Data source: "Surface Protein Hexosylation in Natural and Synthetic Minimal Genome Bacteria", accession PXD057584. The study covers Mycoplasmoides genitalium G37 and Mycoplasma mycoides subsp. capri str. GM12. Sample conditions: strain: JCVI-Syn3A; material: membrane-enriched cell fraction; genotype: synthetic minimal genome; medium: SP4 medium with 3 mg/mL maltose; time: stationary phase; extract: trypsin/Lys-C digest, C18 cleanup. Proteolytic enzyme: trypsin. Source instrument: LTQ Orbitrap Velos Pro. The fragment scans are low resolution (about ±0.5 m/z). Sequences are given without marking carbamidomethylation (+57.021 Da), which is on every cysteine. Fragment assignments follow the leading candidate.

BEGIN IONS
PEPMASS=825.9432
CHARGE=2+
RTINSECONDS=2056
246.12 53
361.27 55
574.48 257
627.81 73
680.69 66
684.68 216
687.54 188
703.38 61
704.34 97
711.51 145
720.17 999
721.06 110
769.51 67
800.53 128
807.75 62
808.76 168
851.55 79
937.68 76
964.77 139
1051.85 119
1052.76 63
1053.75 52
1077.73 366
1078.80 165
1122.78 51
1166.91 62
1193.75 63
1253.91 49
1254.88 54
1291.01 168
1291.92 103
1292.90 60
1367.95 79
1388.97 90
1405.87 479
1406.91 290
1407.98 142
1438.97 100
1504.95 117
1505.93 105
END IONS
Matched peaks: 361.27 = y3; 574.48 = y5; 684.68 = y13^2; 687.54 = y6; 720.17 = y14^2; 769.51 = y15^2; 800.53 = y7; 851.55 = b9; 937.68 = y8; 964.77 = b10; 1051.85 = y9; 1052.76 = y9 13C; 1077.73 = b11; 1078.80 = b11 13C; 1166.91 = y10; 1253.91 = y11; 1291.01 = b13; 1291.92 = b13 13C; 1367.95 = y13; 1388.97 = b14-NH3; 1405.87 = b14; 1406.91 = b14 13C; 1438.97 = y14; 1504.95 = b15; 1505.93 = b15 13C
Peptide: LVAGGSDNHLINVDVK (0.99)
PTMs: none; Molecular formula: C71H119N21O24; Monoisotopic mass: 1649.8737 Da; Precursor error: -1.1 ppm; Share of listed intensity explained: 78%; Bond coverage: 13 of 15; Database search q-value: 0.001; From protein: Serine hydroxymethyltransferase (glyA, Q6MS85); Protein positions: 301-316; Observed mass: 1649.872 Da